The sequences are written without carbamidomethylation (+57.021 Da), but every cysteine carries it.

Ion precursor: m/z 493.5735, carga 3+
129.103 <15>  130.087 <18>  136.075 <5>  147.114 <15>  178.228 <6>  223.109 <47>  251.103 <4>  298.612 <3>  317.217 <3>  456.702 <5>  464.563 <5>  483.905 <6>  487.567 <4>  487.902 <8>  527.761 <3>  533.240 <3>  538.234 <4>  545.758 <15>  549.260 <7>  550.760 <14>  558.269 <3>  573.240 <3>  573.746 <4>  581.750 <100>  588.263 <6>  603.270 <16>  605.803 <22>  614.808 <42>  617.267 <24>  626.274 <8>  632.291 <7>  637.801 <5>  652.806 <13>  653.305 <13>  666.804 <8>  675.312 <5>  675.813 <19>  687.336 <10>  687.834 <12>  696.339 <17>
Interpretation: SYIQLWAFDAVK with a calcium ion in place of two protons (+37.947 Da); the site is not settled
Confidence: probable
Other contenders: nothing close
Labelled peaks: 129.103 = y1-H2O, 130.087 = y1-NH3, 136.075 = imm. Y, 147.114 = y1, 223.109 = a2, 251.103 = b2, 317.217 = y3, 464.563 = y11^3, 487.567 = precursor-H2O^3, 487.902 = precursor-NH3^3, 549.260 = y9-H2O^2, 558.269 = y9^2, 605.803 = y10-H2O^2, 614.808 = y10^2, 617.267 = y5, 687.336 = y11-H2O^2, 687.834 = y11-NH3^2, 696.339 = y11^2

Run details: The proteins underwent trypsin digestion. Mass spectrometer Orbitrap Fusion Lumos, fragmentation HCD.